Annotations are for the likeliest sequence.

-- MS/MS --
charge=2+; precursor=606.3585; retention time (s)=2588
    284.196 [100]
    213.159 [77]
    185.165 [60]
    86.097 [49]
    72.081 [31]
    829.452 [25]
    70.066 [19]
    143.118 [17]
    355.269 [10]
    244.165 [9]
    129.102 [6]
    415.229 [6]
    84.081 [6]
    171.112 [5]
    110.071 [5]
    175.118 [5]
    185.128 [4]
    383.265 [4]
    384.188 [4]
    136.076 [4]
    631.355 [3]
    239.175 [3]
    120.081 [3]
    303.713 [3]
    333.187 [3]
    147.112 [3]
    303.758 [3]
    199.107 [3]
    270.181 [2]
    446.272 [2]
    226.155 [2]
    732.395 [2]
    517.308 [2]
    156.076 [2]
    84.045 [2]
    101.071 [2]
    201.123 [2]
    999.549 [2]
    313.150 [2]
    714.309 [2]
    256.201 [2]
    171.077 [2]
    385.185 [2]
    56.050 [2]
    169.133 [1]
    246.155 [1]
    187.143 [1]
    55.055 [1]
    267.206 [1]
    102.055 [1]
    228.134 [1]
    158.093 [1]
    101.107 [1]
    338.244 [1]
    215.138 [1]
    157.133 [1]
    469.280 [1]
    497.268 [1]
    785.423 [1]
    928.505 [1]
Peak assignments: 284.20 is b3, 213.16 is b2, 185.17 is a2, 86.10 is immonium L/I, 72.08 is immonium V, 829.45 is y8, 70.07 is immonium P, 143.12 is internal AV-CO, 355.27 is a4, 415.23 is y8++, 171.11 is internal AV, 175.12 is y1, 185.13 is internal IA, 383.27 is b4, 384.19 is internal PTNA, 631.36 is y6, 333.19 is y3, 199.11 is internal PT, 446.27 is y4, 732.40 is y7, 517.31 is y5, 999.55 is y10, 313.15 is internal PTN, 256.20 is a3, 158.09 is y1-NH3, 157.13 is internal IA-CO, 497.27 is internal PTNAI
Proposed peptides:
1) VIAVPTNAIGTR (confidence 0.99)
Matched intensity: 85% | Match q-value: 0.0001 | Protein match: Cell shape-determining protein MreC (mreC, A0A3F3H172) | Taxon: Fructobacillus tropaeoli

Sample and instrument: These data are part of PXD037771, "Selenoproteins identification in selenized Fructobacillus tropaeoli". Source organism: Fructobacillus tropaeoli. Sample conditions: strain: CRL 2034; material: cell-free extract; medium: MRSf; time: 24 h growth; extract: size-exclusion chromatography selenium peak fraction, trypsin digest. Proteins were cut into peptides with trypsin. Spectra were acquired by HCD fragmentation; the instrument was Q Exactive HF.